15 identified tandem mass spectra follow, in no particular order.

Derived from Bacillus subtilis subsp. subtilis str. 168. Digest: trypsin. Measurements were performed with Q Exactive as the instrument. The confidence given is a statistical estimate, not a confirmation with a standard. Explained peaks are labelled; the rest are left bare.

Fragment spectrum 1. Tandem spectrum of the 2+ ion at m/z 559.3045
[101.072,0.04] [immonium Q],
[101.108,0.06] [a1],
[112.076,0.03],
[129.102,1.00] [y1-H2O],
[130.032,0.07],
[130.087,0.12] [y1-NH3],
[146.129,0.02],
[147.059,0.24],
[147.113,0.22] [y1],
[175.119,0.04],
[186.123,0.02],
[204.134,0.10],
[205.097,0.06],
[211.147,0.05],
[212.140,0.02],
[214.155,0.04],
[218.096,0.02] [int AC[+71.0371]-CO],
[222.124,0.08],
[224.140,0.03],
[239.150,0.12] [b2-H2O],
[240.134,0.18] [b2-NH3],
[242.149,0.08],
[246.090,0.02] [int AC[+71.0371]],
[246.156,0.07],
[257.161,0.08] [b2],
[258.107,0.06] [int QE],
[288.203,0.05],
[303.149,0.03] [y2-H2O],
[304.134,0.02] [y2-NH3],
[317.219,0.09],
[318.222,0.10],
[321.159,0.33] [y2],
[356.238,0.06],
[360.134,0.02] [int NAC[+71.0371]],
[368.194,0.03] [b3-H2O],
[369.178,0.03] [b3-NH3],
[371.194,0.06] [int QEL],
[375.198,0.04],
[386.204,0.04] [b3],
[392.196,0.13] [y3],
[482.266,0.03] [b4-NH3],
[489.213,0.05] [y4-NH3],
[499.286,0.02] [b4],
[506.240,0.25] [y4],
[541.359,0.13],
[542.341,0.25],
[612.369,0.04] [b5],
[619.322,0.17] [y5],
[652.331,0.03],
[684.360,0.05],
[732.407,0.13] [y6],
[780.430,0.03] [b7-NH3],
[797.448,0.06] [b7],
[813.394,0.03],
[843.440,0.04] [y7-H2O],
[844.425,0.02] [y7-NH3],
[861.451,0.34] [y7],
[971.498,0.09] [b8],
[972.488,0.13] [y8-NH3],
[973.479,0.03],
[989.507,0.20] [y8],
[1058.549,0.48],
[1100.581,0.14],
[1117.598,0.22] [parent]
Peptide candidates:
1. KQELINAC[+71.0371]K (fairly confident, 90%)

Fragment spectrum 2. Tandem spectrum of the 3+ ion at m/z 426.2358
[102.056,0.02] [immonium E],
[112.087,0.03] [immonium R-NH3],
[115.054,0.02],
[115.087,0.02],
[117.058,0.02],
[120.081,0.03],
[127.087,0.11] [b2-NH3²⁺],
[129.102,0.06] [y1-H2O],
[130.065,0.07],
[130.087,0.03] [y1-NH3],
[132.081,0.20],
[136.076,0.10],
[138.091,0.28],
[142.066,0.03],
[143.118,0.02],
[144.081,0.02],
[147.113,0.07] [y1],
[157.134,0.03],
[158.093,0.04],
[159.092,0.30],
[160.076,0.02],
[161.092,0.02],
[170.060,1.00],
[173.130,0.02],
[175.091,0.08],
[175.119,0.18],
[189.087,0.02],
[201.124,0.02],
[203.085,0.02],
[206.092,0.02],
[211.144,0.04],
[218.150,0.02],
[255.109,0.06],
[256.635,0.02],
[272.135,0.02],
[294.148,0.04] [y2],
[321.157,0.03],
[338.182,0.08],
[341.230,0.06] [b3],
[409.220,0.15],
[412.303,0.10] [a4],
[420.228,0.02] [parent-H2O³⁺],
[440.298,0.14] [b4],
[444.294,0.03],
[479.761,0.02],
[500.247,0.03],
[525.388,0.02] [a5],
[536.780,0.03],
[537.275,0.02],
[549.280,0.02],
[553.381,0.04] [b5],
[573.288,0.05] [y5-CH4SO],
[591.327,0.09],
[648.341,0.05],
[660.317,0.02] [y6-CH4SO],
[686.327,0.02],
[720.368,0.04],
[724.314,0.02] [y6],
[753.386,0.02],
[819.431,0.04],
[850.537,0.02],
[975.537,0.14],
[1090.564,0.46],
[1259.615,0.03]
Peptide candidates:
1. RLAVLSEDVM[+15.9949]K (fairly confident, 90%)
Modified residues: oxidation on M10; Intensity explained: 17%; Bond coverage: 5 of 10

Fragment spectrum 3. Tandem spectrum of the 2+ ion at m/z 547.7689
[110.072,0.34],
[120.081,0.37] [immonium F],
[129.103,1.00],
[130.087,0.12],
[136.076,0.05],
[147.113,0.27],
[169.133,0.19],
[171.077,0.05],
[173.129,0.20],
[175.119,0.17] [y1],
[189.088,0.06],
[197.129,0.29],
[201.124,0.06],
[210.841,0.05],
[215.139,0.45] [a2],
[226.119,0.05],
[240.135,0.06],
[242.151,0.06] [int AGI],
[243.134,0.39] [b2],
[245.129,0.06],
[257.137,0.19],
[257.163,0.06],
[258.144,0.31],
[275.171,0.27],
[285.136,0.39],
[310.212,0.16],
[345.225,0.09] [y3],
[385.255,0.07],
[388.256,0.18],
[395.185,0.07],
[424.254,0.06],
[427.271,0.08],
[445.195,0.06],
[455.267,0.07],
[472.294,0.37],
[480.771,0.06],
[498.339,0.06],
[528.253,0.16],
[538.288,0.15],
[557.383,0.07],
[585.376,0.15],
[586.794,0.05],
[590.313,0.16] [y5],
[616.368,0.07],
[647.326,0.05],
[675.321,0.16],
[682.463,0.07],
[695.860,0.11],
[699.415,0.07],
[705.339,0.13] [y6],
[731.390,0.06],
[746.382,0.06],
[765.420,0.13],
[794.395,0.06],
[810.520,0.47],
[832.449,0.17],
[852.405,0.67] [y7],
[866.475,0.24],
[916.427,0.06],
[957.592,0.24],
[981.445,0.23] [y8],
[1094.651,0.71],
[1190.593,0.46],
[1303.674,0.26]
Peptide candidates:
1. IEFDC[+71.0371]AGIR (fairly confident, 90%)

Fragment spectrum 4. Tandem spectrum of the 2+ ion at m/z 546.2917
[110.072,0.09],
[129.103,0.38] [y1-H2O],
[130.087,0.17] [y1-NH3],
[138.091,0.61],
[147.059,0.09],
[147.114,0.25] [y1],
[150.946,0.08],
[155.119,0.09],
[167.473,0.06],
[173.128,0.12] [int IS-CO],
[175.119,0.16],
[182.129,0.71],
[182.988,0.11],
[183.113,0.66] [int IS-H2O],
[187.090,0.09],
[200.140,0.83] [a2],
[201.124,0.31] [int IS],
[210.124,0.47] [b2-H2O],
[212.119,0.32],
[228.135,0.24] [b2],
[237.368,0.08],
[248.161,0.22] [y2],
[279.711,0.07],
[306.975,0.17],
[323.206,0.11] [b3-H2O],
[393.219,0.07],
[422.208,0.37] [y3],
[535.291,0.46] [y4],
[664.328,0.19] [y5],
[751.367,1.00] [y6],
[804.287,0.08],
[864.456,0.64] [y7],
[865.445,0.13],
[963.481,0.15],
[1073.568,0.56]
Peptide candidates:
1. QVISELC[+71.0371]TK (fairly confident, 90%)

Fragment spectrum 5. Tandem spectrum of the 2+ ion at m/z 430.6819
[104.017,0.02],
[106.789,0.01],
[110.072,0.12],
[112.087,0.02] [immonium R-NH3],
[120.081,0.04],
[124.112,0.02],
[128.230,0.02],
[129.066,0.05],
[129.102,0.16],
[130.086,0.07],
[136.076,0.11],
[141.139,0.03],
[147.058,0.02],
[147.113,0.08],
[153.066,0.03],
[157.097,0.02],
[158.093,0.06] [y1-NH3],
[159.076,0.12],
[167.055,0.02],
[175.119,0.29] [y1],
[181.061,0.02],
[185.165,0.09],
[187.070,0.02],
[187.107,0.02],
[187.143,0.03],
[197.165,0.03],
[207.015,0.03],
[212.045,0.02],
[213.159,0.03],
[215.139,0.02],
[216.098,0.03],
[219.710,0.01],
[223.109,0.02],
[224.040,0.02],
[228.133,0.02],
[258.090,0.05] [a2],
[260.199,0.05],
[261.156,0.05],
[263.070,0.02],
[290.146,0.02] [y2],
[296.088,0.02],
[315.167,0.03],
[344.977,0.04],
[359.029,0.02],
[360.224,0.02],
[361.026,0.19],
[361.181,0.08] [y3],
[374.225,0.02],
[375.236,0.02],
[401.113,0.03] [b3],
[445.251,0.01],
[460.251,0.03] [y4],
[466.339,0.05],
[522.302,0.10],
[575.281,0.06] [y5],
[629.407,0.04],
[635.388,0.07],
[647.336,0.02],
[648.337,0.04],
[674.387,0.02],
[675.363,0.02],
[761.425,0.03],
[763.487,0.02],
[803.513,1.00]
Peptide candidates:
1. [-17.0265]-QC[+71.0371]DVADR (fairly confident, 90%)

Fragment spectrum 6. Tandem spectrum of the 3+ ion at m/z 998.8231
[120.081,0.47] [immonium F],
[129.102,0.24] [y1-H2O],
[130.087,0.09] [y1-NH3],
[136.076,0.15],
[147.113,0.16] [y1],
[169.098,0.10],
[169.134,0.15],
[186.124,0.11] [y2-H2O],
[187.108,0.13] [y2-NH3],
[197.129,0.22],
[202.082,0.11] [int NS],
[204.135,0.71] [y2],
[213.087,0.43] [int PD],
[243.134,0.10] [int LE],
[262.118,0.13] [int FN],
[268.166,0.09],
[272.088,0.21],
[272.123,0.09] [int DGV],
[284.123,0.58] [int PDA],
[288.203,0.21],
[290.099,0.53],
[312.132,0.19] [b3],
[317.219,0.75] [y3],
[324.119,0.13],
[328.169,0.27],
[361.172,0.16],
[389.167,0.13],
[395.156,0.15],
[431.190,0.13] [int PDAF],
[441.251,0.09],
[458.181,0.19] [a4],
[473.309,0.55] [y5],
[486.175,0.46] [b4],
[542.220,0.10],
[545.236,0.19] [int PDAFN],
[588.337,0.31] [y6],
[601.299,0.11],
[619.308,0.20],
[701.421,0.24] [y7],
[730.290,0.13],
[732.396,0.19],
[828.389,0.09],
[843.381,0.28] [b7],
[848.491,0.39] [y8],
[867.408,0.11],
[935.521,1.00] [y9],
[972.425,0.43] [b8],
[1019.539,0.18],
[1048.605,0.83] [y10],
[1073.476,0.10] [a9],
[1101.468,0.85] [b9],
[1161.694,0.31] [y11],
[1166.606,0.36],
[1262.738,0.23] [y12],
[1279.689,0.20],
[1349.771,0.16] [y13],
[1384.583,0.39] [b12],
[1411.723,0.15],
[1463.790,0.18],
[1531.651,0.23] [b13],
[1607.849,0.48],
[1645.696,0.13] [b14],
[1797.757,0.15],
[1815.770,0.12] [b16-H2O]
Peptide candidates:
1. SSHC[+71.0371]PFLEEPDAFNSTLLSFLDGVIGK (fairly confident, 90%)

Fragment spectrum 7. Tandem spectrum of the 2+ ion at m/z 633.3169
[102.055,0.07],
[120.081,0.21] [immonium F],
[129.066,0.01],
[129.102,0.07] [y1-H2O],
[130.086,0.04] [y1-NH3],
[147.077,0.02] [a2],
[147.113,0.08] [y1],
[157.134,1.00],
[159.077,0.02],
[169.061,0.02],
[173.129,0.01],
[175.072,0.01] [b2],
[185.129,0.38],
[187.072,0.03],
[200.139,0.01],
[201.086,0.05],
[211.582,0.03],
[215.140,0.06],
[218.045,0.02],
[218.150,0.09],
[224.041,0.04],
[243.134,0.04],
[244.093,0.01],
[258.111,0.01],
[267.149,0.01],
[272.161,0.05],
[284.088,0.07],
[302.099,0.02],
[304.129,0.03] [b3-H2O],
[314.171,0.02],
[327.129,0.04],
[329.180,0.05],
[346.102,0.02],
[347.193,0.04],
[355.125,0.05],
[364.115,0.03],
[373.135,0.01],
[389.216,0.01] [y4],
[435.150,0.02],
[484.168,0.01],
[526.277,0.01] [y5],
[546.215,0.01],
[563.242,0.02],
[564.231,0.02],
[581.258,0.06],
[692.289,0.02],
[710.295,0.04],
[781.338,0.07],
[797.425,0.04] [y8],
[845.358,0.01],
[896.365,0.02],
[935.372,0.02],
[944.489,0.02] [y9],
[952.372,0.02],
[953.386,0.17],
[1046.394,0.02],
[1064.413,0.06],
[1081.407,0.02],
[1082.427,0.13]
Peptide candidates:
1. SSFFGTLHANGK (fairly confident, 90%)
Modified residues: none; Intensity explained: 15%; Bond coverage: 6 of 11

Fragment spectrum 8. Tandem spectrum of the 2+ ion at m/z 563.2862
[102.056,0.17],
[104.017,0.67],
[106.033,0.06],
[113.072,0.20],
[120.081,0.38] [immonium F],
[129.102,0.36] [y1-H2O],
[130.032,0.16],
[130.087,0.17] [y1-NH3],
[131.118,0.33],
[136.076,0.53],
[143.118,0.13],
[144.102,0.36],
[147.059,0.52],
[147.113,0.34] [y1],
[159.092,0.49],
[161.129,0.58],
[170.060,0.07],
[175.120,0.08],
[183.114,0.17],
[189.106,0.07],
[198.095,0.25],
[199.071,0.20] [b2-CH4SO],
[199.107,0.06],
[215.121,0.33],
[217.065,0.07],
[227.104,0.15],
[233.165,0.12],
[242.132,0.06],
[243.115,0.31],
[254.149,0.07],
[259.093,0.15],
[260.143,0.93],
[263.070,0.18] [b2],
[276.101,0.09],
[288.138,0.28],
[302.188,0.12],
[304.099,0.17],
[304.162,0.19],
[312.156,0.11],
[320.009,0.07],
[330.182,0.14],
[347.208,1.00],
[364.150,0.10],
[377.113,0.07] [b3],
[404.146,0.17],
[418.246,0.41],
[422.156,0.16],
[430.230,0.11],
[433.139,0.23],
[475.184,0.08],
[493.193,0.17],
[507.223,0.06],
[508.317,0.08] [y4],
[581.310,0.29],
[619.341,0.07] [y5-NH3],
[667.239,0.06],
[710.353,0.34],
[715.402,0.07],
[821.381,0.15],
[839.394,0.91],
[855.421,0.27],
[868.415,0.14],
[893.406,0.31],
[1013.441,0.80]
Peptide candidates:
1. M[+15.9949]DNIQTFIK (fairly confident, 90%)
Modified residues: oxidation on M1; Intensity explained: 12%; Bond coverage: 4 of 8

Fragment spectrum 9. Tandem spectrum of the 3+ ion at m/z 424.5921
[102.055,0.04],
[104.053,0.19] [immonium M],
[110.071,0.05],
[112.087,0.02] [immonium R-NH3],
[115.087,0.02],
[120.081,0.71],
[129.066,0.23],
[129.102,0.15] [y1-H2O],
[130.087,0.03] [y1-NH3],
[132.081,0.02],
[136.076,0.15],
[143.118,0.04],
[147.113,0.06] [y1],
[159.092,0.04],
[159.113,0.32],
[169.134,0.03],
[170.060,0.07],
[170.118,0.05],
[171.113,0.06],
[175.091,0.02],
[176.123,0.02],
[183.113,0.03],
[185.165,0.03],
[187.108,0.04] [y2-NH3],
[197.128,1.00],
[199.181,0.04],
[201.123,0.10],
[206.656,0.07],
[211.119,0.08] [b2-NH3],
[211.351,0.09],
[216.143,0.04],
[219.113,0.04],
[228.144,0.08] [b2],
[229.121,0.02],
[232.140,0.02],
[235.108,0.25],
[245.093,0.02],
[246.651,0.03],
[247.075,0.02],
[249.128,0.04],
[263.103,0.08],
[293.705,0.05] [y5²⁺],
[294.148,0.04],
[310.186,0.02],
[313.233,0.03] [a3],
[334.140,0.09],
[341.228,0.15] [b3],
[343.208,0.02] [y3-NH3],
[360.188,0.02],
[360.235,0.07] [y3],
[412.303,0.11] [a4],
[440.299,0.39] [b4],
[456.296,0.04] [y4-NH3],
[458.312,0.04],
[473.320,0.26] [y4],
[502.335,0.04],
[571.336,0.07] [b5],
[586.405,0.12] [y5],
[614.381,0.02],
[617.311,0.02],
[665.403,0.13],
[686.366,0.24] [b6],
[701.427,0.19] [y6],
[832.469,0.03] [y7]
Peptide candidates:
1. ARLVMDLIRGK (confident, 99%)
Modified residues: none; Intensity explained: 37%; Bond coverage: 8 of 10

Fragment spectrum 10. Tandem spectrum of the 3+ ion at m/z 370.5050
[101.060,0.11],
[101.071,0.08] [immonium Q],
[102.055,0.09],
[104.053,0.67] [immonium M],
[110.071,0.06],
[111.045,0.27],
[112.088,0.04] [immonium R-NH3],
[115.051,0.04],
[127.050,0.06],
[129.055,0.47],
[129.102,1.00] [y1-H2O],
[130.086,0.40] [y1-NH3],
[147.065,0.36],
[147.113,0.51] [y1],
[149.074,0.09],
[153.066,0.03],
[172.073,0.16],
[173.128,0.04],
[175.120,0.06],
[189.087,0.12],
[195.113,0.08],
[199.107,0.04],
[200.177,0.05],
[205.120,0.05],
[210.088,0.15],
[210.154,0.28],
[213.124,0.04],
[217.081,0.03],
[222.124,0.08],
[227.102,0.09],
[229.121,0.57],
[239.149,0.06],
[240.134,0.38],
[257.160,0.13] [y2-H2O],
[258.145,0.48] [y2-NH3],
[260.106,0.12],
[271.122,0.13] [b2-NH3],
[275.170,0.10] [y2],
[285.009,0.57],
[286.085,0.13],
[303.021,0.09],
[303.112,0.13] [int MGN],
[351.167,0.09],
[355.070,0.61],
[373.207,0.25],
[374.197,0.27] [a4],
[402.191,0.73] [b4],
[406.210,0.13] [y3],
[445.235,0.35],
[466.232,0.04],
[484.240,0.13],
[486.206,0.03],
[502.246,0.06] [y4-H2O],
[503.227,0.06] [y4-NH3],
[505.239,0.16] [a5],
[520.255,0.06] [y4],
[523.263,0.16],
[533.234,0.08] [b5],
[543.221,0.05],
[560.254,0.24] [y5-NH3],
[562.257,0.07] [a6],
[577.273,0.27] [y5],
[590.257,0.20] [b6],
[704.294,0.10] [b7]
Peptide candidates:
1. MRGGMGNMQK (confident, 99%)
Modified residues: none; Intensity explained: 48%; Bond coverage: 6 of 9

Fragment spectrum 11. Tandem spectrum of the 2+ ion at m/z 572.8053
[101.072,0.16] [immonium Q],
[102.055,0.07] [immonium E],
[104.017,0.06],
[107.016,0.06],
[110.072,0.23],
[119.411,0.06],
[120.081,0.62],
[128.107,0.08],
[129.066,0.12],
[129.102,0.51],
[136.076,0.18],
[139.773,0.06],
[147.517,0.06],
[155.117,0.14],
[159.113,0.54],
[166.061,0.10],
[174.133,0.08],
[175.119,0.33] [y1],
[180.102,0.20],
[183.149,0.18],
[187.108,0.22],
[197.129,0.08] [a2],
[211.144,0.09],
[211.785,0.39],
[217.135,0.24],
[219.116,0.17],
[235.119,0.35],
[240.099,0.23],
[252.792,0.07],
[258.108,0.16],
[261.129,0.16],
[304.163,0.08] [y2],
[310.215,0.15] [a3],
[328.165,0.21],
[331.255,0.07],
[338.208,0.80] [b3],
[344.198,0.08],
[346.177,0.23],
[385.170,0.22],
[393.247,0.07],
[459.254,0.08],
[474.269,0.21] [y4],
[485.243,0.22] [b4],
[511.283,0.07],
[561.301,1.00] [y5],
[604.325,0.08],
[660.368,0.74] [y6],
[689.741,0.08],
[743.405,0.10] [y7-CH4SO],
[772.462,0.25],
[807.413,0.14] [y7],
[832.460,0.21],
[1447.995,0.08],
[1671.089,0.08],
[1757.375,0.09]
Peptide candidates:
1. [-17.0265]-QLLM[+15.9949]VSGIER (confident, 99%)
Modified residues: cyclisation to pyroglutamate on the N-terminus and oxidation on M4; Intensity explained: 36%; Bond coverage: 6 of 9

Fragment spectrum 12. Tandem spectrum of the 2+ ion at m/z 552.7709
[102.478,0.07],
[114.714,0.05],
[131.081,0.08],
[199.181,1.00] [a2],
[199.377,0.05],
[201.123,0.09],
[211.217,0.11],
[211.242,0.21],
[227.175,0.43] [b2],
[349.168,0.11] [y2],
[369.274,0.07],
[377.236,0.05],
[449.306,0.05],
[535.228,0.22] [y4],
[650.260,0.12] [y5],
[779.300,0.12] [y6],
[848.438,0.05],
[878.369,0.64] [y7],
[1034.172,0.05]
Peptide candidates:
1. LIVEDGEC[+71.0371]R (fairly confident, 90%)

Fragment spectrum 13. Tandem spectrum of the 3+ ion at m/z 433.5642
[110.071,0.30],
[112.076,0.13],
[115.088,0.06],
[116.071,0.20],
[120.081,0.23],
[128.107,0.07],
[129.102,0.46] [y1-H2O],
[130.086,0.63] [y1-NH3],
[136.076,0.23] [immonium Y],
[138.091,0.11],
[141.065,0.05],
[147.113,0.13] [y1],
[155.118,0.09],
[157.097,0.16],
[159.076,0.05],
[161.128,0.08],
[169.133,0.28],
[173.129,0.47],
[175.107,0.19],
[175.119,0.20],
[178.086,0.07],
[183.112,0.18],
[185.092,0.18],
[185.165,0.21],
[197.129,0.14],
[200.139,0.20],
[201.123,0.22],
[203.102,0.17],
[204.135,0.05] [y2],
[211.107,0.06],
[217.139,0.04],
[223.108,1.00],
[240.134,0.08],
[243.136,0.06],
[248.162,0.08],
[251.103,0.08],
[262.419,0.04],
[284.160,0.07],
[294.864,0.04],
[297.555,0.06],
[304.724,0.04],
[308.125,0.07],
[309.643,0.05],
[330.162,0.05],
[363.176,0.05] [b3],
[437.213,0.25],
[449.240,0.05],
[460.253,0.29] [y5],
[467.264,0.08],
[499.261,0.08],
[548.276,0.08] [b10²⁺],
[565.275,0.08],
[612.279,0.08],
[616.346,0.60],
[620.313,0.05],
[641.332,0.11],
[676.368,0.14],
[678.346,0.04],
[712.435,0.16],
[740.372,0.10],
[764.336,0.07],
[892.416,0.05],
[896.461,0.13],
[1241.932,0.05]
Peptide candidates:
1. KSM[+15.9949]LYSLQAGGK (fairly confident, 90%)
Modified residues: oxidation on M3; Intensity explained: 19%; Bond coverage: 4 of 11

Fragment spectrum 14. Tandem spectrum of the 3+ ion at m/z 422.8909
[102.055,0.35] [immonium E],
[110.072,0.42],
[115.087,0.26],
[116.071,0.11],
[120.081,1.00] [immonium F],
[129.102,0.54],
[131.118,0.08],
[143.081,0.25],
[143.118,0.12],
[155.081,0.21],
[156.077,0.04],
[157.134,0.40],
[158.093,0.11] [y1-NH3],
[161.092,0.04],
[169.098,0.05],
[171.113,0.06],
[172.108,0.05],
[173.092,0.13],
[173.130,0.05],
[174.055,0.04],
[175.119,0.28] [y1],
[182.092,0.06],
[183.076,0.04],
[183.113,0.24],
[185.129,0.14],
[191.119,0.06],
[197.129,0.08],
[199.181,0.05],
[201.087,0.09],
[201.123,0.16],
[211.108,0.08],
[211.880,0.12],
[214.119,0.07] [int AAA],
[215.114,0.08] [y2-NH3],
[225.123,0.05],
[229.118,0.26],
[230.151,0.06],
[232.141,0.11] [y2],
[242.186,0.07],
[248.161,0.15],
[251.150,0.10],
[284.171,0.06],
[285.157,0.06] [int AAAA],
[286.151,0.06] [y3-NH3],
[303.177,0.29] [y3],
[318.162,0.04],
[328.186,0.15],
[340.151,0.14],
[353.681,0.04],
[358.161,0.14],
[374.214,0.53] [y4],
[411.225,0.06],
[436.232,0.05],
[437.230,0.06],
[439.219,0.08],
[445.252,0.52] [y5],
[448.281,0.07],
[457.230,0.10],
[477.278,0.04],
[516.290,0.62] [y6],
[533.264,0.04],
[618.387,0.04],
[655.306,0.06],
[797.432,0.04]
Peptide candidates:
1. FKEQFAAAAAGR (confident, 99%)
Modified residues: none; Intensity explained: 41%; Bond coverage: 6 of 11

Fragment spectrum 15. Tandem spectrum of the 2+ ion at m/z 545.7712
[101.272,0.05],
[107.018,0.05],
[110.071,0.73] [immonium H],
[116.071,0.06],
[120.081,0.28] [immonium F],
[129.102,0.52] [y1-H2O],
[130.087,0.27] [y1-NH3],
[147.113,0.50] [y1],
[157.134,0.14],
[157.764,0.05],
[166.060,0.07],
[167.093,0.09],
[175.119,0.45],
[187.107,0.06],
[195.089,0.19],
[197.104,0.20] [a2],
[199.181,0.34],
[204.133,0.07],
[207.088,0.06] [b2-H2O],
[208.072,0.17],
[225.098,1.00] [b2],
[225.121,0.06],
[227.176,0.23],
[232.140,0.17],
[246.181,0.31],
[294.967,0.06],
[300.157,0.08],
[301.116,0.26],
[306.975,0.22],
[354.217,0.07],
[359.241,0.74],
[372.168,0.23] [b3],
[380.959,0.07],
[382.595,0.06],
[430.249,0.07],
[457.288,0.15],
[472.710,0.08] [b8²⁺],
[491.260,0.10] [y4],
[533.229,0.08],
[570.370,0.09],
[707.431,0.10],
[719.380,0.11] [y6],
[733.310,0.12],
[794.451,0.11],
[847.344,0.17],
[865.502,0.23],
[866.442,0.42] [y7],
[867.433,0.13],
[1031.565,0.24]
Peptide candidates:
1. SHFVEGC[+71.0371]LK (fairly confident, 90%)